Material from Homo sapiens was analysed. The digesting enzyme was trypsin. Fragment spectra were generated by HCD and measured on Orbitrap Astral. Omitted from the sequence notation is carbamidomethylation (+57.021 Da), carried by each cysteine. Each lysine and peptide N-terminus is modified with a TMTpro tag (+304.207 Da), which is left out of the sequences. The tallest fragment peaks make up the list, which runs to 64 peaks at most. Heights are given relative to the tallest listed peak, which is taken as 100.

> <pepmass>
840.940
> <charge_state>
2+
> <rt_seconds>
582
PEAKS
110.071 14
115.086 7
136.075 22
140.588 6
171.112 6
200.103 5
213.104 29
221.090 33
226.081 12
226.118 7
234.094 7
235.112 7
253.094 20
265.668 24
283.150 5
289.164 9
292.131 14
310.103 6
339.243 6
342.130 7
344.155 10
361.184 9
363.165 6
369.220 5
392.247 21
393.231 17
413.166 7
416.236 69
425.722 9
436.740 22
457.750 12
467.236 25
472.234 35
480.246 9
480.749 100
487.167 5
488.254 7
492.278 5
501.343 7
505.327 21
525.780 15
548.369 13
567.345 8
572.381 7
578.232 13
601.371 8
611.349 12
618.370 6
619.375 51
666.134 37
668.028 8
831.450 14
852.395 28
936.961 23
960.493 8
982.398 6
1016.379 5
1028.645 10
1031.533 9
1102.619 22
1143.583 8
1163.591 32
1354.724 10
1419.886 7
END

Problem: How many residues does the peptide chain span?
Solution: Number of residues: 14.

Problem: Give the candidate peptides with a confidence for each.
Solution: SINPDEAVAYGAAV
ID confidence: very high, 99%

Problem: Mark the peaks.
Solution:
mz,ion
136.075,imm. Y
171.112,y2-H2O
392.247,b1
480.246,y5
505.327,b2
601.371,b3-H2O
619.375,b3
831.450,b5
960.493,b6
1031.533,b7

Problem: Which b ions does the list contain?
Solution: b1, b2, b3, b5, b6 and b7.

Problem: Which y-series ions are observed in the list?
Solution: y5.